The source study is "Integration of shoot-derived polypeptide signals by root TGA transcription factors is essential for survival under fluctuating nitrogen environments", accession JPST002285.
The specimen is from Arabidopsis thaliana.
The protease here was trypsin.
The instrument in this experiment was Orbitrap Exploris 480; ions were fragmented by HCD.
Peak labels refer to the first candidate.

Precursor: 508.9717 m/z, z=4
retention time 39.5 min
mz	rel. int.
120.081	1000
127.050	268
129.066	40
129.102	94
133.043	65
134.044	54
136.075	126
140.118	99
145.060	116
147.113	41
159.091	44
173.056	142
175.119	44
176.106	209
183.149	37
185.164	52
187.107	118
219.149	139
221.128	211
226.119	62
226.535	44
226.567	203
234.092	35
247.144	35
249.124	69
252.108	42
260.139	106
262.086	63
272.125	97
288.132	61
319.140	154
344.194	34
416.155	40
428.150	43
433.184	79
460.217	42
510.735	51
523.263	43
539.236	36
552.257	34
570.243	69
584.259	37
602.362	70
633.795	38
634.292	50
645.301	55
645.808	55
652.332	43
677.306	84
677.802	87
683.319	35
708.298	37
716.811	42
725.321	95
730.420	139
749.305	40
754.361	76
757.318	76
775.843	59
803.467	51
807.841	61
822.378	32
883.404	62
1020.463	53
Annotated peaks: {"imm(F)": 120.08, "imm(C(cam))": 133.04, "imm(Y)": 136.08, "a2": 145.06, "b2": 173.06, "int(SV)": 187.11, "int(VF-CO)": 219.15, "int(FT-CO)": 221.13, "int(TC[Carbamidomethyl]-CO)": 234.09, "int(VF)": 247.14, "int(FT)": 249.12, "int(HN)": 252.11, "int(TC[Carbamidomethyl])": 262.09, "b3": 272.13, "y2": 319.14, "y3-NH3": 416.16, "y3": 433.18, "y8(2+)": 510.74, "y9-CH4SO(2+)": 552.26, "y4": 570.24, "y9(2+)": 584.26, "y11-CH4SO(2+)": 645.30, "y11-CH4SO(2+)+i": 645.81, "y11(2+)": 677.31, "y11(2+)+i": 677.80, "y5": 683.32, "y12-CH4SO(2+)": 725.32, "y6": 754.36, "y12(2+)": 757.32, "y13-CH4SO(2+)": 775.84, "y13(2+)": 807.84, "y7": 883.40, "y8": 1020.46}
Candidate: GDVFTC[Carbamidomethyl]SVM[Oxidation]HEALHNHY 99%
Modified residues: carbamidomethylation on C6 and oxidation on M9
Chemical formula: C87H125N25O28S2
Theoretical neutral mass: 2031.8567 Da
Mass error: +0.5 ppm
Backbone bonds with an ion: 13 of 16
Specificity: one end was not made by the enzyme